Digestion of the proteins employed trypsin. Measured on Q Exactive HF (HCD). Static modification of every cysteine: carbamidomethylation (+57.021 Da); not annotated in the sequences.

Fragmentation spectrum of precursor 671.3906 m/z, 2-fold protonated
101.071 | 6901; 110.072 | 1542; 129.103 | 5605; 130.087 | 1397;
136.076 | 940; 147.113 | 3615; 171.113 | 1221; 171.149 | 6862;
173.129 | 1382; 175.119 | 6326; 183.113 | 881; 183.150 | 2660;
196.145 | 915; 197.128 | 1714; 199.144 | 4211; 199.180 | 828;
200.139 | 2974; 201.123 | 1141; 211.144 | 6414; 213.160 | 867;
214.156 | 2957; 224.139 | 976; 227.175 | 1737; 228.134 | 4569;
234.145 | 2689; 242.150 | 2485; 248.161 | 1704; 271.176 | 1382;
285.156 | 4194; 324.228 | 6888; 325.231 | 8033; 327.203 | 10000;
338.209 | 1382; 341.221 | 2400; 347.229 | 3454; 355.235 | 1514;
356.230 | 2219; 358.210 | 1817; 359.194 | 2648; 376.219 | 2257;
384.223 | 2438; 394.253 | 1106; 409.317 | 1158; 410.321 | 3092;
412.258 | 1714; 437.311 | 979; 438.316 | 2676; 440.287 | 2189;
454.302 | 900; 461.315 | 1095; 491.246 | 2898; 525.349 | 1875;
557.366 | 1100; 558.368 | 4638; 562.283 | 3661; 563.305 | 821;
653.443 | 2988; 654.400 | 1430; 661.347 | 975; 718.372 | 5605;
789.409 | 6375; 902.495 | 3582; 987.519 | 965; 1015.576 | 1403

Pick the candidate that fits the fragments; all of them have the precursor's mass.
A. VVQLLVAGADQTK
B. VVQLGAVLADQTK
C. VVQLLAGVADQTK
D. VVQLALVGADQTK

The answer is VVQLLAGVADQTK, option C. Count the b and y ions that match: 11 for A, 10 for B, 13 for C and 11 for D.

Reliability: 99%
Ions assigned: [(147.113, "y1 +K"), (248.161, "y2 +T"), (376.219, "y3 +Q"), (491.246, "y4 +D"), (562.283, "y5 +A"), (661.347, "y6 +V"), (718.372, "y7 +G"), (789.409, "y8 +A"), (902.495, "y9 +L"), (1015.576, "y10 +L"), (199.144, "b2 +VV"), (327.203, "b3 +Q"), (440.287, "b4 +L"), (129.103, "y1-H2O"), (130.087, "y1-NH3"), (358.210, "y3-H2O"), (359.194, "y3-NH3"), (171.149, "a2"), (228.134, "AGV internal"), (242.150, "LAG internal"), (341.221, "VQL internal"), (355.235, "QLL internal"), (454.302, "VQLL internal"), (101.071, "Imm-Q")]